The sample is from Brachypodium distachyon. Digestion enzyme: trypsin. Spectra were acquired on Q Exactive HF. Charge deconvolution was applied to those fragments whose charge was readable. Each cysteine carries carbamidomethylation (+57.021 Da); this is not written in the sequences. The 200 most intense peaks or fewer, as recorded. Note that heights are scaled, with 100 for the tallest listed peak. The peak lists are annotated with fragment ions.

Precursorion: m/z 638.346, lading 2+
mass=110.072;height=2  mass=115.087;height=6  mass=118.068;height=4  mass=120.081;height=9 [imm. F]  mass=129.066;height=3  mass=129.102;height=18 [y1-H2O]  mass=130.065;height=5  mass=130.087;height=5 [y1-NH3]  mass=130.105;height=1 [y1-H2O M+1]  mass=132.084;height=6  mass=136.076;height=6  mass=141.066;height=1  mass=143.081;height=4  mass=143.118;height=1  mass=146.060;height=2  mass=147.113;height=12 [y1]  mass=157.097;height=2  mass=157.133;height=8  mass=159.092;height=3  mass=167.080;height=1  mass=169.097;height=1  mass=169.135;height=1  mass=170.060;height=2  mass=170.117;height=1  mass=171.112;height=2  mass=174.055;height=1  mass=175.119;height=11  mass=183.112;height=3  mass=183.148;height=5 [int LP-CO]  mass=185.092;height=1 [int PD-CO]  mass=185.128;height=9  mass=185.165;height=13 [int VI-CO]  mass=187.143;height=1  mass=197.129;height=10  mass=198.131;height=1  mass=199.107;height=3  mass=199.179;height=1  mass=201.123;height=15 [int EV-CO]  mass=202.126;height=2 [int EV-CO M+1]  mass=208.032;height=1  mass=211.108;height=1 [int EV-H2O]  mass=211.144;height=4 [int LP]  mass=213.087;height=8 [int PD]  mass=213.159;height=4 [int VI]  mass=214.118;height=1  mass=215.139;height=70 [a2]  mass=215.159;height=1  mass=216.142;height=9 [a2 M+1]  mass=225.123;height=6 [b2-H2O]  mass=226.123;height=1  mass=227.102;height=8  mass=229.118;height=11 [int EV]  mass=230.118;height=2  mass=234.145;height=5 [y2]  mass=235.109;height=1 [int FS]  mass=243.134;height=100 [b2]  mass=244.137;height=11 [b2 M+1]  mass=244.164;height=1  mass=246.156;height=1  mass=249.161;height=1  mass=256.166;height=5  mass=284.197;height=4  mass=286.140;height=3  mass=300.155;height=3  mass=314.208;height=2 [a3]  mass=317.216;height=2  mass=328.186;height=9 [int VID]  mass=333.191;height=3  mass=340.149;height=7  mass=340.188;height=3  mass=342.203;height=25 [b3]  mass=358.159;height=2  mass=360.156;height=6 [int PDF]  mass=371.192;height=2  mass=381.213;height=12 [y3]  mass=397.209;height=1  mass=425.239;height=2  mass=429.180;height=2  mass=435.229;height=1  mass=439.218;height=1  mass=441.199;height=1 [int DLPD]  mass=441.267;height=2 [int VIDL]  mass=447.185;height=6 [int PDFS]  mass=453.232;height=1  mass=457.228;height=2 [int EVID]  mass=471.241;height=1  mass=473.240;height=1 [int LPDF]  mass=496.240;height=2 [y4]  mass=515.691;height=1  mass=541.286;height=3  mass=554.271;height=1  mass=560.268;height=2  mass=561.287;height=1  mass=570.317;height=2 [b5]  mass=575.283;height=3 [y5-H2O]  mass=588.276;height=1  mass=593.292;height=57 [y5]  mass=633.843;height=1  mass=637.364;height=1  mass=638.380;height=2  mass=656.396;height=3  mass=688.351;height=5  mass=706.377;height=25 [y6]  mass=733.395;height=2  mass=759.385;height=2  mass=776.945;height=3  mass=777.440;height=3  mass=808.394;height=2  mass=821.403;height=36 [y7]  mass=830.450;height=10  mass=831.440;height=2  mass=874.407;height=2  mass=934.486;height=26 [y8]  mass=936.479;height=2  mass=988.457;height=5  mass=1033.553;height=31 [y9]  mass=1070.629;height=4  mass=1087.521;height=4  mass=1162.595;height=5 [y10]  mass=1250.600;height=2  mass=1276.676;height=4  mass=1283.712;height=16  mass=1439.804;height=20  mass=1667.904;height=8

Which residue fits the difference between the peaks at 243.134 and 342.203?
Observed difference: 99.069. Matching residue: valine (V). Residue mass: 99.068.

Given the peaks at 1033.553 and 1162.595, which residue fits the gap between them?
The separation is 129.042, consistent with glutamate (E) at residue mass 129.043.

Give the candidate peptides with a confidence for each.
IEVIDLPDFSK
Conf.: very strong

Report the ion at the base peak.
Ion b2 is the peak at m/z 243.134: the first 2 residues (IE), charge 1+.

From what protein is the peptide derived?
Uncharacterized protein (LOC100823061, A0A0Q3MQP5), residues 286 to 296.

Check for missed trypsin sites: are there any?
Missed cleavages: none.

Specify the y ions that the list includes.
y1, y2, y3, y4, y5, y6, y7, y8, y9 and y10.